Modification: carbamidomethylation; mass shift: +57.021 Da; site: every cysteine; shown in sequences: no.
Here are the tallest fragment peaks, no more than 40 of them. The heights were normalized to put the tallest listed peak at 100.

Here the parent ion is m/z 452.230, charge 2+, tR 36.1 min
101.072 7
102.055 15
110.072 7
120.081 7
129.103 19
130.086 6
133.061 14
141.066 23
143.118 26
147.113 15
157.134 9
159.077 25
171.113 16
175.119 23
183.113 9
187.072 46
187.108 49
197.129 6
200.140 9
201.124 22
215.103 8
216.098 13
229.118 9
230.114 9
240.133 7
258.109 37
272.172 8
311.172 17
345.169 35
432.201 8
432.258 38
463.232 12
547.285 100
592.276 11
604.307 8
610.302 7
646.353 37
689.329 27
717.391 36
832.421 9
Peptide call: ADAVDSAVR - near certain
Mods: none | Monoisotopic mass: 902.4458 Da | Bonds covered: 6 of 8 | From protein: Staphylococcal nuclease domain-containing protein 1 (Q90XD9) | Taxon: Gallus gallus
Peak identities: internal AV-CO 143.118 | a2 159.077 | internal AV 171.113 | y1 175.119 | b2 187.072 | internal VD-CO 187.108 | internal VD 215.103 | a3 230.114 | b3 258.109 | y4 432.258 | y5 547.285 | y6 646.353 | y7 717.391 | y8 832.421

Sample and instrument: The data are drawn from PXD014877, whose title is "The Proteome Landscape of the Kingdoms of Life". Conditions of this sample: organism: Gallus gallus; fraction: high-pH fraction 7. Digestion: trypsin. Instrument: Q Exactive, HCD.